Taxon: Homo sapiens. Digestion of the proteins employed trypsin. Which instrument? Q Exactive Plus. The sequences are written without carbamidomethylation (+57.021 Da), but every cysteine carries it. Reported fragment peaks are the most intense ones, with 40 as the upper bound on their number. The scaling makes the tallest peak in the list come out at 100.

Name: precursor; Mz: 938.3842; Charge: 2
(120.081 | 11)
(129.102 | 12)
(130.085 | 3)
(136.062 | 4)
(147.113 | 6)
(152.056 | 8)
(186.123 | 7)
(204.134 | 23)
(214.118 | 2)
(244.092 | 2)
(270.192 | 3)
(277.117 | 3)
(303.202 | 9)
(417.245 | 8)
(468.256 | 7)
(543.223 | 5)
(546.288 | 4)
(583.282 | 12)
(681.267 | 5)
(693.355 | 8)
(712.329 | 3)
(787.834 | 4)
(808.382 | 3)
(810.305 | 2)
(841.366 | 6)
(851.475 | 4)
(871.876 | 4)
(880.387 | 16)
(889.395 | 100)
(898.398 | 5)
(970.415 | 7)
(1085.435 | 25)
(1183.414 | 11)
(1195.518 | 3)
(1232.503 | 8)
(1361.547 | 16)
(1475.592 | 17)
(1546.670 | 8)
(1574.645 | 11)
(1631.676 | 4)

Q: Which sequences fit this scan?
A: RIES[+79.9663]DEEEDFENVGK (near certain, 99%)

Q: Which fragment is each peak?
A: imm(F) 120.08, y1-18 129.10, y1-17 130.09, y1 147.11, y2-18 186.12, y2 204.13, int(NV) 214.12, int(EN) 244.09, b2 270.19, int(FE) 277.12, y3 303.20, y4 417.25, b4-98 468.26, b9-98^2 543.22, y5 546.29, b5-98 583.28, b5 681.27, y6 693.36, b6-98 712.33, b13-98^2 787.83, y7 808.38, b6 810.31, b7-98 841.37, parent-98^2 889.40, b8-98 970.42, b9-98 1085.44, b9 1183.41, y10 1195.52, b10-98 1232.50, b11-98 1361.55, b12-98 1475.59, b13-98 1574.65, b14-98 1631.68

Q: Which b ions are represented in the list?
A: b2, b5, b6 and b9.